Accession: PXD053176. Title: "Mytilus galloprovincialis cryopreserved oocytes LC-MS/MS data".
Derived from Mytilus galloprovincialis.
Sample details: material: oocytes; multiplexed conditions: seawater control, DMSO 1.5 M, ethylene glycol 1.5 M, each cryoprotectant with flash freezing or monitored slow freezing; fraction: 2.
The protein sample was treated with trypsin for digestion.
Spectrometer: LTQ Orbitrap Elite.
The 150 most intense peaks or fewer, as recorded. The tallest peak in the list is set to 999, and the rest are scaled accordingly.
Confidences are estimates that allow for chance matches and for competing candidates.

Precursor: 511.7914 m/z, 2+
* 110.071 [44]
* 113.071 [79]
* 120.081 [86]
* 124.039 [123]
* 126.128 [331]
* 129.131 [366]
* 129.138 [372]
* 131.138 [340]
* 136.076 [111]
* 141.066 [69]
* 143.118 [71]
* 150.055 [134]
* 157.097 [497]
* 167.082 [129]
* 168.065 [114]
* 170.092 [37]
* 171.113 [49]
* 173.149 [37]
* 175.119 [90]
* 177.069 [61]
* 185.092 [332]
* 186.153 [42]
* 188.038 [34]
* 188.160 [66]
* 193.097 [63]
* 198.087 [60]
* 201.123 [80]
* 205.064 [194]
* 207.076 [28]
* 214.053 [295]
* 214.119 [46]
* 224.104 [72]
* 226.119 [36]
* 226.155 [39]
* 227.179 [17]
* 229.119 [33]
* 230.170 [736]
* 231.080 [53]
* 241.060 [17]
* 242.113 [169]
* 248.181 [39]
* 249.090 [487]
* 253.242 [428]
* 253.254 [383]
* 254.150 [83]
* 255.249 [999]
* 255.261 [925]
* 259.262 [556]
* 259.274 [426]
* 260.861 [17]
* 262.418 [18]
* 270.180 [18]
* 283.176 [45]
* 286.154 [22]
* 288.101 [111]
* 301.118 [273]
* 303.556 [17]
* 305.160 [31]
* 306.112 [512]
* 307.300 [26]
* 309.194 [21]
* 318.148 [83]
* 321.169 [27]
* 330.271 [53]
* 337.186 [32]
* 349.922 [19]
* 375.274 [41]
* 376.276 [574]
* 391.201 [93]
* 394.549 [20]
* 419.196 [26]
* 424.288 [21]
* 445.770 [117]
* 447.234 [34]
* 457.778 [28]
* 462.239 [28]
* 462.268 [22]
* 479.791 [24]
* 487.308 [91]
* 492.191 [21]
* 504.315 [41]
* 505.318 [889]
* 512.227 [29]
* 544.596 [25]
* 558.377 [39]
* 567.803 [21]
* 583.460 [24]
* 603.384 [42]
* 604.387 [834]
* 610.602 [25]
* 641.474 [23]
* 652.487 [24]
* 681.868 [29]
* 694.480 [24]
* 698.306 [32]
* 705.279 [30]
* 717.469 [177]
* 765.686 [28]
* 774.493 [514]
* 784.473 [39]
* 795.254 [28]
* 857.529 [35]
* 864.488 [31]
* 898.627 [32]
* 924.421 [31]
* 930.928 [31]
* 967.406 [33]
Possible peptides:
  TM[Oxidation]GLVEK[TMT6plex]	99%
PTMs: oxidation on M2 and a TMT 6/10/11-plex tag on K7; Formula: C41[13C]4H80N9[15N]O14S; Theoretical neutral mass: 1021.5681 Da; Precursor error: +0.2 ppm; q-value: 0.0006; From protein: Metalloendopeptidase (MGAL_10B008861, A0A8B6E1G7); Position in protein: 69-75; Protein's organism: Mytilus galloprovincialis; Measured neutral mass: 1021.568 Da
Peak identities: reporter ion 126.128, reporter ion 129.131, reporter ion 129.138, reporter ion 131.138, b2-64 185.092, cleaved tag 230.170, b2-18 231.080, b3-64 242.113, b2 249.090, int(GLV) 270.180, b3-18 288.101, b3 306.112, int(M[Oxidation]GL) 318.148, y1 376.276, a4 391.201, b4 419.196, p-64^2 479.791, y2-18 487.308, y2 505.318, y3 604.387, y4 717.469, y5 774.493, y6-64 857.529